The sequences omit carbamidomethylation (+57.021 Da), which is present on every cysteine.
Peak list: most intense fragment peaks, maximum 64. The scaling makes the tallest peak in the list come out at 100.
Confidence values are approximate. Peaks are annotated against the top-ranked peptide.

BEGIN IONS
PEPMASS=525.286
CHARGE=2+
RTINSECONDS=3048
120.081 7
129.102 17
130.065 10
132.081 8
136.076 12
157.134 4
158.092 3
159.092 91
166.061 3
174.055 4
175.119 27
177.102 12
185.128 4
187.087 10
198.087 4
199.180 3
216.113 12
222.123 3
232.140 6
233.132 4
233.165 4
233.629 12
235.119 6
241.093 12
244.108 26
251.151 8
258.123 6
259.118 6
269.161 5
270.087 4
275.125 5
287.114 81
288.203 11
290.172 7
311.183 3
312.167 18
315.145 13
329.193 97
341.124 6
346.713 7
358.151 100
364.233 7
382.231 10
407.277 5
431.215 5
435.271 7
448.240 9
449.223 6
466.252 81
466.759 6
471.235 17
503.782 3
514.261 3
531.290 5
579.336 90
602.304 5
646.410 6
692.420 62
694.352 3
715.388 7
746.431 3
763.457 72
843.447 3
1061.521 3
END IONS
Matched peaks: y1 at 175.12, y2 at 232.14, y3 at 329.19, y4 at 466.25, y4++ at 233.63, y5 at 579.34, y5++ at 290.17, y6 at 692.42, y6++ at 346.71, y7 at 763.46, y7++ at 382.23, b2 at 287.11, b3 at 358.15, b4 at 471.24, y1-NH3 at 158.09, y3-H2O at 311.18, y3-NH3 at 312.17, y4-H2O at 448.24, y4-NH3 at 449.22, y7-NH3 at 746.43, y8-NH3++ at 466.76, a2 at 259.12, internal-AL-CO at 157.13, internal-AL at 185.13, internal-HP at 235.12, internal-LH at 251.15, internal-WA at 258.12, internal-LLH at 364.23, internal-ALLH at 435.27, W immonium at 159.09
Shortlist:
- (+43.01)-GWALLHPGR | very strong
Modified residues: carbamylation on the N-terminus
Species: Homo sapiens
Measured neutral mass: 1048.557 Da

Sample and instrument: The biological source of the sample is Homo sapiens. The sample: clinical group: histologically normal; time: adult; material: monocytes; extract: basic reversed-phase peptide fractionation; method: basic reversed-phase fractionation, LTQ Orbitrap Elite; fraction: 16. Proteins were subjected to digestion with trypsin. Fragmentation mode: HCD.